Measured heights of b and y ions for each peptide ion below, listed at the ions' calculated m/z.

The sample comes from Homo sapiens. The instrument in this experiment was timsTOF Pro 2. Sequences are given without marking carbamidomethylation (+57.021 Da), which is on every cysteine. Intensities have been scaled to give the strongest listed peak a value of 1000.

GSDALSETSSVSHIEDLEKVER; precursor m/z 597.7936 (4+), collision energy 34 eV
260.088 -> 371 "b3"
304.162 -> 224 "y2"
331.125 -> 371 "b4"
403.230 -> 507 "y3"
444.209 -> 412 "b5"
531.241 -> 147 "b6"
531.325 -> 202 "y4"
634.336 -> 309 "y10^2"
660.284 -> 291 "b7"
660.367 -> 320 "y5"
677.852 -> 1000 "y11^2"
727.386 -> 379 "y12^2"
770.902 -> 364 "y13^2"
773.452 -> 210 "y6"
814.418 -> 654 "y14^2"
864.942 -> 327 "y15^2"
888.479 -> 169 "y7"
929.463 -> 519 "y16^2"
972.979 -> 353 "y17^2"
1017.521 -> 279 "y8"
1029.521 -> 173 "y18^2"
1034.464 -> 357 "b11"
1130.605 -> 107 "y9"
1354.696 -> 154 "y11"

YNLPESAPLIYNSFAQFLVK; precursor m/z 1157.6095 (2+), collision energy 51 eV
278.114 -> 811 "b2"
359.265 -> 433 "y3"
391.198 -> 478 "b3"
506.334 -> 450 "y4"
617.293 -> 828 "b5"
704.325 -> 350 "b6"
705.429 -> 106 "y6"
775.362 -> 1000 "b7"
852.498 -> 444 "y7"
939.530 -> 528 "y8"
985.499 -> 355 "b9"
1053.573 -> 322 "y9"
1098.583 -> 211 "b10"
1216.636 -> 422 "y10"
1442.804 -> 61 "y12"
1539.857 -> 272 "y13"

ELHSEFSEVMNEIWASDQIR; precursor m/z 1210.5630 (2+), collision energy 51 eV
416.262 -> 1000 "y3"
531.289 -> 379 "y4"
596.267 -> 389 "b5"
618.321 -> 395 "y5"
689.358 -> 584 "y6"
743.336 -> 347 "b6"
830.368 -> 511 "b7"
875.437 -> 237 "y7"
988.521 -> 337 "y8"
1058.479 -> 47 "b9"
1117.564 -> 337 "y9"
1362.647 -> 258 "y11"

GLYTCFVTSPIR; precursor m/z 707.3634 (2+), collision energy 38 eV
288.203 -> 51 "y2"
385.256 -> 475 "y3"
435.224 -> 757 "b4"
472.288 -> 463 "y4"
573.336 -> 480 "y5"
672.404 -> 1000 "y6"
742.323 -> 328 "b6"
819.472 -> 503 "y7"
979.503 -> 576 "y8"
1080.551 -> 266 "y9"
1243.614 -> 260 "y10"

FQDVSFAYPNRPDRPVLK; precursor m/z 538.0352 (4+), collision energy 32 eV
260.197 -> 568 "y2"
391.161 -> 145 "b3"
456.318 -> 265 "y4"
490.230 -> 419 "b4"
577.262 -> 342 "b5"
596.352 -> 209 "y10^2"
612.419 -> 209 "y5"
663.317 -> 158 "b11^2"
677.883 -> 1000 "y11^2"
713.402 -> 791 "y12^2"
724.330 -> 325 "b6"
786.936 -> 534 "y13^2"
795.367 -> 385 "b7"
824.499 -> 261 "y7"
830.452 -> 594 "y14^2"

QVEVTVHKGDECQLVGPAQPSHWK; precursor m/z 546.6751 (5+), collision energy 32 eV
333.192 -> 315 "y2"
470.251 -> 170 "y3"
475.746 -> 479 "y8^2"
504.257 -> 561 "y9^2"
553.791 -> 333 "y10^2"
610.333 -> 291 "y11^2"
611.807 -> 327 "b11^2"
654.336 -> 1000 "y5"
656.361 -> 224 "b6"
691.822 -> 558 "b12^2"
782.394 -> 109 "y6"
853.432 -> 167 "y7"
950.484 -> 182 "y8"
1007.506 -> 155 "y9"
1106.574 -> 258 "y10"

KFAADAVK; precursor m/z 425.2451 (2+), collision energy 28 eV
347.208 -> 909 "b3"
418.245 -> 824 "b4"
432.245 -> 386 "y4"
503.282 -> 366 "y5"
533.272 -> 542 "b5"
574.320 -> 536 "y6"
604.309 -> 373 "b6"
703.377 -> 451 "b7"
721.388 -> 1000 "y7"

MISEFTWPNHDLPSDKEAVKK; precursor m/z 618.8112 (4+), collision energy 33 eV
275.208 -> 436 "y2"
351.729 -> 472 "y6^2"
374.276 -> 284 "y3"
445.313 -> 367 "y4"
452.759 -> 564 "y8^2"
461.206 -> 271 "b4"
501.285 -> 1000 "y9^2"
557.827 -> 500 "y10^2"
574.356 -> 537 "y5"
608.275 -> 555 "b5"
683.870 -> 509 "y12^2"
702.451 -> 472 "y6"
709.323 -> 362 "b6"
736.337 -> 275 "b12^2"
740.891 -> 826 "y13^2"
784.864 -> 482 "b13^2"
789.418 -> 739 "y14^2"
817.478 -> 326 "y7"
828.380 -> 280 "b14^2"
882.457 -> 789 "y15^2"
904.510 -> 280 "y8"
932.981 -> 436 "y16^2"
1001.563 -> 417 "y9"
1006.515 -> 647 "y17^2"
1071.037 -> 431 "y18^2"
1114.553 -> 362 "y19^2"
1114.647 -> 193 "y10"
1229.674 -> 280 "y11"

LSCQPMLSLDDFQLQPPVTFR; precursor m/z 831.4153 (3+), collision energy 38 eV
358.708 -> 1000 "y6^2"
423.235 -> 422 "y3"
489.213 -> 759 "b4"
716.409 -> 698 "y6"
717.306 -> 595 "b6"
788.412 -> 896 "y13^2"
830.390 -> 672 "b7"
844.468 -> 819 "y7"
957.552 -> 819 "y8"
1146.561 -> 310 "y19^2"
1260.560 -> 931 "b11"

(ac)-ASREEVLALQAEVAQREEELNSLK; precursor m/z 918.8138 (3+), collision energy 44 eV
308.140 -> 662 "b5^2"
461.272 -> 516 "y4"
486.231 -> 600 "b4"
506.277 -> 708 "b9^2"
570.306 -> 1000 "b10^2"
574.356 -> 546 "y5"
703.398 -> 523 "y6"
714.342 -> 177 "b6"
755.399 -> 492 "b14^2"
819.428 -> 315 "b15^2"
827.426 -> 746 "b7"
897.479 -> 531 "b16^2"
1011.547 -> 577 "b9"
1139.605 -> 69 "b10"
1147.585 -> 461 "b20^2"
1204.606 -> 731 "b21^2"
1210.643 -> 715 "b11"
1248.122 -> 823 "b22^2"
1304.664 -> 485 "b23^2"